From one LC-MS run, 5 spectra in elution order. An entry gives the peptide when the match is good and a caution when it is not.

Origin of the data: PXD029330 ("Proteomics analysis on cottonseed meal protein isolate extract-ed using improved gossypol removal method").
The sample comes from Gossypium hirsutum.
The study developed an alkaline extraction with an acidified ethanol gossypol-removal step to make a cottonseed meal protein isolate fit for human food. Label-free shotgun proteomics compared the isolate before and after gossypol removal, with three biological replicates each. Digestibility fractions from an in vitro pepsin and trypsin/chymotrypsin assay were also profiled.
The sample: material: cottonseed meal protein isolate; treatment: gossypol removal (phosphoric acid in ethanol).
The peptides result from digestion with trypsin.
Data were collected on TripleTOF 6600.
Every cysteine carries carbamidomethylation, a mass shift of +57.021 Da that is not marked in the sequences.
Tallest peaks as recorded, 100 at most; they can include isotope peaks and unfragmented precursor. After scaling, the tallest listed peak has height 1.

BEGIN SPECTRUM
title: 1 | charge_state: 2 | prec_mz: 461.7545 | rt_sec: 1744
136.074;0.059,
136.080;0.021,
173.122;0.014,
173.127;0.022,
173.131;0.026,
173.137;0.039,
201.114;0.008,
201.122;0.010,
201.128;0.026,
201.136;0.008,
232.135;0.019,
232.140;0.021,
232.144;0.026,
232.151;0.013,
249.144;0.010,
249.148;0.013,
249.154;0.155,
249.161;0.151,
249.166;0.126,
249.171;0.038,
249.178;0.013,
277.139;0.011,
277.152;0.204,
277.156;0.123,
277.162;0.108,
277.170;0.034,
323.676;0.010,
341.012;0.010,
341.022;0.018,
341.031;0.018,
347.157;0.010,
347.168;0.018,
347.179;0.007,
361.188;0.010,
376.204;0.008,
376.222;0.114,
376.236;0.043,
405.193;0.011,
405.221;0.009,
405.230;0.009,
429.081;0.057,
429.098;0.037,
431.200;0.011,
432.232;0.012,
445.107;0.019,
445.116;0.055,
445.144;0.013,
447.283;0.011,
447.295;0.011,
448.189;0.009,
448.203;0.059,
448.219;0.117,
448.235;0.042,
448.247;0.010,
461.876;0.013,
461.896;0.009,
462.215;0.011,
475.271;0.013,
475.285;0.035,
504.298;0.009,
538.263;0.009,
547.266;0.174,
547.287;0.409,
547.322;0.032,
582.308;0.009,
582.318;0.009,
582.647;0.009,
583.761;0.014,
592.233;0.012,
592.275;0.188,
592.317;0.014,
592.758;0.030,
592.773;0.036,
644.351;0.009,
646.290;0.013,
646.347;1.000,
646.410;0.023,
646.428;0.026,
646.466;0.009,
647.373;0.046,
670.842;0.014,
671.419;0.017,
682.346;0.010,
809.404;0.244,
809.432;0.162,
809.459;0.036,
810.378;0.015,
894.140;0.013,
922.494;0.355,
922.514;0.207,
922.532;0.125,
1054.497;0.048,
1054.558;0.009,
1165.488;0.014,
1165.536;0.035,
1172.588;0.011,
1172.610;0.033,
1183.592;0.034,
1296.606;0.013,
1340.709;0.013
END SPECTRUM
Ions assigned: 232.140: y2 +GR; 347.168: y3 +N[Deamidated]; 448.219: y4 +T; 547.287: y5 +V; 646.347: y6 +V; 323.676: y6²⁺; 809.404: y7 +Y; 277.156: b2 +IY; 376.222: b3 +V; 475.285: b4 +V; 249.161: a2; 447.295: a4; 922.494: precursor; 173.127: internal VT-CO; 201.122: internal VT; 136.074: Y immonium
Sequences that fit:
1. IYVVTN[Deamidated]GR: secure, 98%
PTMs: deamidation on N6

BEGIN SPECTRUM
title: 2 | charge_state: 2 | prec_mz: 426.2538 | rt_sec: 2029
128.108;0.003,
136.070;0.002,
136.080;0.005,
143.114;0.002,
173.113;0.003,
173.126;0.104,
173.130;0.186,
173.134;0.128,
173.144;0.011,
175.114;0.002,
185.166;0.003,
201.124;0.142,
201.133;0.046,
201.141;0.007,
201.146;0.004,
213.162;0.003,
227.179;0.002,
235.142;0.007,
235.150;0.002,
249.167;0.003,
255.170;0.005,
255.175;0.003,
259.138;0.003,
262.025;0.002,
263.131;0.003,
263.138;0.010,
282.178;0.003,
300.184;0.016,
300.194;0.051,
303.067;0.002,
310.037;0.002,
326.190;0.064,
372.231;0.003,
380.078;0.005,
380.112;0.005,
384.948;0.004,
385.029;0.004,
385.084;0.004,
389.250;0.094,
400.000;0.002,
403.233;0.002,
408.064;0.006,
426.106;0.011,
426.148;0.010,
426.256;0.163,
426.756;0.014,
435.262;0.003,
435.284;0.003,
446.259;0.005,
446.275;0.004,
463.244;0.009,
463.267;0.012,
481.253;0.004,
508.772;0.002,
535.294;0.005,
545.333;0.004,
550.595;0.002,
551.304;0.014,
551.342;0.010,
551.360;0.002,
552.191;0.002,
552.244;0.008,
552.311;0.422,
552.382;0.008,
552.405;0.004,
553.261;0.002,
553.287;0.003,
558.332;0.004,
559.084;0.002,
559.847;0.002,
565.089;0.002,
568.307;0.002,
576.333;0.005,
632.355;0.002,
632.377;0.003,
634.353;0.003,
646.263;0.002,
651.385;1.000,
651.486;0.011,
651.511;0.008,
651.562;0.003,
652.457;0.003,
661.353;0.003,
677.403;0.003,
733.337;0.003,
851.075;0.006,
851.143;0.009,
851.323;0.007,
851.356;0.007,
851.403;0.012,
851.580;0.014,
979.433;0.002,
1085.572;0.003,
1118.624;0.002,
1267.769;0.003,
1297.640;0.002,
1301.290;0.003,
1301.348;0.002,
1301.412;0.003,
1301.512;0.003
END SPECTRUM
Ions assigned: 389.250: y3 +ITR; 552.311: y4 +Y; 651.385: y5 +V; 326.190: y5²⁺; 201.124: b2 +SI; 300.194: b3 +V; 576.333: b5 +YI; 259.138: y2-NH3; 372.231: y3-NH3; 535.294: y4-NH3; 634.353: y5-NH3; 282.178: b3-H2O; 558.332: b5-H2O; 173.130: a2; 426.256: precursor²⁺; 185.166: internal IV-CO; 213.162: internal IV; 235.142: internal VY-CO; 263.138: internal VY; 426.756: precursor²⁺ isotope
Sequences that fit:
1. SIVYITR: probable, 90%
PTMs: none

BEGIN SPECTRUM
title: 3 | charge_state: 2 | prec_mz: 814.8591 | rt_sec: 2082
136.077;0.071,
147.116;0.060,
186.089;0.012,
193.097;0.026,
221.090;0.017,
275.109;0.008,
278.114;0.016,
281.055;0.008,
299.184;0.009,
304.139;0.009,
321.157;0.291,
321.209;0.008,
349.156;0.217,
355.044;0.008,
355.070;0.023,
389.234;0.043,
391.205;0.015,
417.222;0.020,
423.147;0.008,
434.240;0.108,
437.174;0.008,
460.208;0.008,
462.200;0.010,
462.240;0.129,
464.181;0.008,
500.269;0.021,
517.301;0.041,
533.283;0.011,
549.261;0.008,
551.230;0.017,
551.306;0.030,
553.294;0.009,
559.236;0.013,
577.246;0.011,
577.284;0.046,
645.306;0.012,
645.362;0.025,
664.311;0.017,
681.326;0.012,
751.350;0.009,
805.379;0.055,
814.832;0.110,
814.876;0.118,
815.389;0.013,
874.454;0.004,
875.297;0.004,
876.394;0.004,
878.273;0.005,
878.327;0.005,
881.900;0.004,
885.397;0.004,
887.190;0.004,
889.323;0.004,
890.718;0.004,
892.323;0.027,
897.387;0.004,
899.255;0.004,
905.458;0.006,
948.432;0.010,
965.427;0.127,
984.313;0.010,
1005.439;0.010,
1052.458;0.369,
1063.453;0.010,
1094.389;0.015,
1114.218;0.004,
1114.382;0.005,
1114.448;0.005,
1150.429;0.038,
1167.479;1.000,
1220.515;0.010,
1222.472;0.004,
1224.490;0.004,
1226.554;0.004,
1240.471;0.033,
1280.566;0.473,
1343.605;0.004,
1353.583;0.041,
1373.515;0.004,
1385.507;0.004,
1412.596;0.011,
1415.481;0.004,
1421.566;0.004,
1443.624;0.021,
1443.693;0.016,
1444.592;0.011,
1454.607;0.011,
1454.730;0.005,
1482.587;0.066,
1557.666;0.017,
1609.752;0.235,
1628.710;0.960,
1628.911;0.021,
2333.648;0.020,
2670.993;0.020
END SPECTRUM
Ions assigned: 147.116: y1 +K; 389.234: y3 +LE; 517.301: y4 +Q; 645.362: y5 +Q; 805.379: y6 +C; 965.427: y7 +C; 1052.458: y8 +S; 1167.479: y9 +D; 1280.566: y10 +I; 1443.624: y11 +Y; 1557.666: y13 +GG; 186.089: b3 +AGG; 349.156: b4 +Y; 462.240: b5 +I; 1240.471: b11; 1353.583: b12 +L; 1482.587: b13 +E; 500.269: y4-NH3; 1150.429: y9-NH3; 1094.389: b10-H2O; 1222.472: b11-H2O; 321.157: a4; 434.240: a5; 1454.607: a13; 1628.710: precursor; 278.114: internal GGY; 136.077: Y immonium
Sequences that fit:
1. AGGYIDSCCQQLEK: secure, 99%
PTMs: only the fixed ones

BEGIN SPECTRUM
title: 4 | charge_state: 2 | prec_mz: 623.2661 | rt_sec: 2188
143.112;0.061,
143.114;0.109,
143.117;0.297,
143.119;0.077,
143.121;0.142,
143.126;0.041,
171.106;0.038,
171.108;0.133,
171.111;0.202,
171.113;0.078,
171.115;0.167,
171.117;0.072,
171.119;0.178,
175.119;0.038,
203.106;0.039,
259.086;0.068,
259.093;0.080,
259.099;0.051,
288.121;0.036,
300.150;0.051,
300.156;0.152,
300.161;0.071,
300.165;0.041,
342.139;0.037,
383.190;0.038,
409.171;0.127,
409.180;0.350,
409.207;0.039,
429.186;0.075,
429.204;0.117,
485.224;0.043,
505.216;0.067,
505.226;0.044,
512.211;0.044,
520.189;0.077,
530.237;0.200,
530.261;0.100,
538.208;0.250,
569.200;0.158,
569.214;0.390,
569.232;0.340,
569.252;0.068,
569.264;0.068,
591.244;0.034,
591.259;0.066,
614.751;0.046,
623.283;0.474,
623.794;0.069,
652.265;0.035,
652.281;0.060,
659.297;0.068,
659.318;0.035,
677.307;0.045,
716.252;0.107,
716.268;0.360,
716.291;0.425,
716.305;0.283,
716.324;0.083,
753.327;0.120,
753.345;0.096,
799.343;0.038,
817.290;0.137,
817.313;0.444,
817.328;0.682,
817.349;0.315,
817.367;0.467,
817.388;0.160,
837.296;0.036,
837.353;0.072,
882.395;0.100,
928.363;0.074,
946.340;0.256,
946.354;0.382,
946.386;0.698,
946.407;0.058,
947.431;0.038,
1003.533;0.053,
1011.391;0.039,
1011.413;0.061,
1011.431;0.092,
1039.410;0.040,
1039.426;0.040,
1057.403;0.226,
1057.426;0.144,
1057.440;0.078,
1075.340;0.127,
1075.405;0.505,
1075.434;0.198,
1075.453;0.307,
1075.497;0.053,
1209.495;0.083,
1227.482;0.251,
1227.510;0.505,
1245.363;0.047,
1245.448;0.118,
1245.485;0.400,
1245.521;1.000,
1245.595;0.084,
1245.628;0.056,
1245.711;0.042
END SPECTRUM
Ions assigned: 175.119: y1 +R; 409.180: y3 +SM[Oxidation]; 569.214: y4 +C; 716.291: y5 +F; 817.328: y6 +T; 409.171: y6²⁺; 946.386: y7 +E; 1075.405: y8 +E; 538.208: y8²⁺; 171.113: b2 +GL; 300.156: b3 +E; 429.204: b4 +E; 530.237: b5 +T; 677.307: b6 +F; 837.353: b7 +C; 505.216: y4-CH4SO; 928.363: y7-H2O; 1057.403: y8-H2O; 659.297: b6-H2O; 143.117: a2; 614.751: precursor-NH3²⁺; 1245.521: precursor
Sequences that fit:
1. GLEETFCSM[Oxidation]R: secure, 99%
PTMs: oxidation on M9

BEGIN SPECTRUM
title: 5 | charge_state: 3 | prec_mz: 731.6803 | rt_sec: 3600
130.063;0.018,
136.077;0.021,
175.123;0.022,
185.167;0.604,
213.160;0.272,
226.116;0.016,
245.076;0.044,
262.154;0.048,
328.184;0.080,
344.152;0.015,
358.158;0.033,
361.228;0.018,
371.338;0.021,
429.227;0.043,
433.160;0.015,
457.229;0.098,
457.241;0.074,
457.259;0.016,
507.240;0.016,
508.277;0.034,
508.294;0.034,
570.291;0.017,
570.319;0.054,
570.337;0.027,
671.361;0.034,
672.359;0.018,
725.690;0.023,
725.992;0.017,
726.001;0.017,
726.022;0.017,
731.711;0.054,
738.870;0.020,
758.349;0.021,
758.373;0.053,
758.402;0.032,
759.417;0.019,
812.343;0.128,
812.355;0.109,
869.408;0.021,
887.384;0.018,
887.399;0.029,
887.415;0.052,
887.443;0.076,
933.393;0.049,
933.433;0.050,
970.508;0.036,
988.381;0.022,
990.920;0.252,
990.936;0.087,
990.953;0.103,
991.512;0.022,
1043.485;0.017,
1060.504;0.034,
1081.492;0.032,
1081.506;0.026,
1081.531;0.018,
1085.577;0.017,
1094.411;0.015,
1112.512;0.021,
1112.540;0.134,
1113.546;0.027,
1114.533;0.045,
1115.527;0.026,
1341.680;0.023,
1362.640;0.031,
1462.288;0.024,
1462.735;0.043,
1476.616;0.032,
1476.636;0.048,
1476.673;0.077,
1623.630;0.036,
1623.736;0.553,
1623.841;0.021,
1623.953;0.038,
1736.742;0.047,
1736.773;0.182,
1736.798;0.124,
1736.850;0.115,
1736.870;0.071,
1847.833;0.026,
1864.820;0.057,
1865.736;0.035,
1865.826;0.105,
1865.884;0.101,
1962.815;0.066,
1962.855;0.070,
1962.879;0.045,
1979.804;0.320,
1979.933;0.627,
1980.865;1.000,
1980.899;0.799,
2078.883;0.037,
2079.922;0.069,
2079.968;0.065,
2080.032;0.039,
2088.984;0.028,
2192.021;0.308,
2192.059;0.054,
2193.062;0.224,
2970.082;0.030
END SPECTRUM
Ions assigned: nothing assigned
Sequences that fit: no peptide assigned